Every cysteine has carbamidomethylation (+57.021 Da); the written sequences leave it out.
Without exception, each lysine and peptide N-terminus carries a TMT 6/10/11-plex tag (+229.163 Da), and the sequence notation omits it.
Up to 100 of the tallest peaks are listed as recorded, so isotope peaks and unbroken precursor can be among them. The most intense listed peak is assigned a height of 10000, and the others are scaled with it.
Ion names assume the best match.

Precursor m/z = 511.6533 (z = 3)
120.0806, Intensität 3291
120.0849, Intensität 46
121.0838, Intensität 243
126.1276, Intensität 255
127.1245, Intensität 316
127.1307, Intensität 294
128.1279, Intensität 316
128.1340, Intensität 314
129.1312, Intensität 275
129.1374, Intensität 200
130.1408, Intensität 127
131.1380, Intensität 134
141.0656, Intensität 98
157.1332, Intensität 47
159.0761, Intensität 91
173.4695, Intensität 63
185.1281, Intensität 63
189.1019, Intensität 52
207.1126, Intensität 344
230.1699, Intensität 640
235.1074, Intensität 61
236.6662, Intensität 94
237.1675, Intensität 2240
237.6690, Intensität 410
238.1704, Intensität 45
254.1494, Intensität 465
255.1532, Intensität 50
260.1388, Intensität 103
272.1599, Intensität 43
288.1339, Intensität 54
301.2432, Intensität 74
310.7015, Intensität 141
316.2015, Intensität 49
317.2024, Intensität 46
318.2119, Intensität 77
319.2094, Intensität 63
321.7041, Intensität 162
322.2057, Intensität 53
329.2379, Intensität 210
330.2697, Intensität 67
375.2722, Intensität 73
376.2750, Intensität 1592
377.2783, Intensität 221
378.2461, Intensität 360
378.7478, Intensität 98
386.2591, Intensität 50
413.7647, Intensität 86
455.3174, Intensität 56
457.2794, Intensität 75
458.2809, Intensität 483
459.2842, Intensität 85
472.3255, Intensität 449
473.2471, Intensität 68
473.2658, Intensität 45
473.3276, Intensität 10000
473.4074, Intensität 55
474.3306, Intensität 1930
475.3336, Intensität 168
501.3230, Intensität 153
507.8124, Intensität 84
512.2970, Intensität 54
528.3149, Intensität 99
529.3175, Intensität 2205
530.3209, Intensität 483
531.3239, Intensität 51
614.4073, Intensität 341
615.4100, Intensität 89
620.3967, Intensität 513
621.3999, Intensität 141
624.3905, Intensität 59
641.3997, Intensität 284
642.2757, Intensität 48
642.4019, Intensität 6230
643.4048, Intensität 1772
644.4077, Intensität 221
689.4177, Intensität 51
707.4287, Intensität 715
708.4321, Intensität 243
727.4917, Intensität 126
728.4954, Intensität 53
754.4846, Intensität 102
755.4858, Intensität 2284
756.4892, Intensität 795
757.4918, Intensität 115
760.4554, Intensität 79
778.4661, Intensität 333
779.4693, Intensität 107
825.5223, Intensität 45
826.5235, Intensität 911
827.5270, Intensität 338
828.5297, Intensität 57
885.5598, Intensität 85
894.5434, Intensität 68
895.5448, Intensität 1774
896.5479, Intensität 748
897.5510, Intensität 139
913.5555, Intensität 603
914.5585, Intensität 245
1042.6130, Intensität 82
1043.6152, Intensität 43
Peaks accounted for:
- 376.2750: y1
- 473.3276: y2
- 237.1675: y2²⁺
- 620.3967: y3
- 310.7015: y3²⁺
- 707.4287: y4
- 778.4661: y5
- 329.2379: b1
- 458.2809: b2
- 529.3175: b3
- 642.4019: b4
- 755.4858: b5
- 826.5235: b6
- 913.5555: b7
- 455.3174: y2-H2O
- 689.4177: y4-H2O
- 760.4554: y5-H2O
- 624.3905: b4-H2O
- 895.5448: b7-H2O
- 1042.6130: b8-H2O
- 301.2432: a1
- 501.3230: a3
- 614.4073: a4
- 727.4917: a5
- 885.5598: a7
- 141.0656: internal AS-H2O
- 157.1332: internal AL-CO
- 159.0761: internal AS
- 185.1281: internal AL
- 207.1126: internal SF-CO
- 235.1074: internal SF
- 254.1494: internal LAS-H2O
- 272.1599: internal LAS
- 120.0806: imm. F
- 230.1699: whole tag
- 126.1276: reporter ion
- 127.1245: reporter ion
- 127.1307: reporter ion
- 128.1279: reporter ion
- 128.1340: reporter ion
- 129.1312: reporter ion
- 129.1374: reporter ion
- 130.1408: reporter ion
- 131.1380: reporter ion
- 121.0838: imm. F M+1
- 237.6690: y2²⁺ M+1
- 238.1704: y2²⁺ M+2
- 255.1532: internal LAS-H2O M+1
- 377.2783: y1 M+1
- 459.2842: b2 M+1
- 474.3306: y2 M+1
- 475.3336: y2 M+2
- 530.3209: b3 M+1
- 531.3239: b3 M+2
- 615.4100: a4 M+1
- 621.3999: y3 M+1
- 643.4048: b4 M+1
- 644.4077: b4 M+2
- 708.4321: y4 M+1
- 728.4954: a5 M+1
- 756.4892: b5 M+1
- 757.4918: b5 M+2
- 779.4693: y5 M+1
- 827.5270: b6 M+1
- 828.5297: b6 M+2
- 896.5479: b7-H2O M+1
- 897.5510: b7-H2O M+2
- 914.5585: b7 M+1
- 1043.6152: b8-H2O M+1
Best hit: VEALLASFPK
Estimated confidence: 99%
Other possibilities: none close
Modifications: only the fixed ones; Formula: C67[13C]8H123N13[15N]2O18; Precursor mass error: +0.1 ppm; Intensity explained: 94%; Bonds covered: 9 of 9; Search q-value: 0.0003; From protein: Coatomer subunit delta (CTHT_0026330, G0S6I4); Residues: 29-38; Protein's organism: Chaetomium thermophilum; Observed mass: 1531.938 Da; Residues the ladder does not order: none

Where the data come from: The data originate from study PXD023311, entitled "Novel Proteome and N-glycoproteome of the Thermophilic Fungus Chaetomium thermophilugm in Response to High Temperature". Species of origin: Thermochaetoides thermophila. Mycelium ground in liquid nitrogen, phenol extraction, trypsin digestion, TMT-10plex labelling, high-pH reversed-phase fractionation; HILIC glycopeptide enrichment with PNGase F deglycosylation; nanoLC-MS/MS data-dependent acquisition on Orbitrap. Experimental condition: strain: CGMCC 3.17990; material: mycelium; medium: CCM medium; time: 3 days growth; temperature: 30, 50 and 55 °C mixed in one TMT set; fraction: 6. The digest was prepared with trypsin. The fragmentation method was HCD, and the measurements were made on Q Exactive Plus.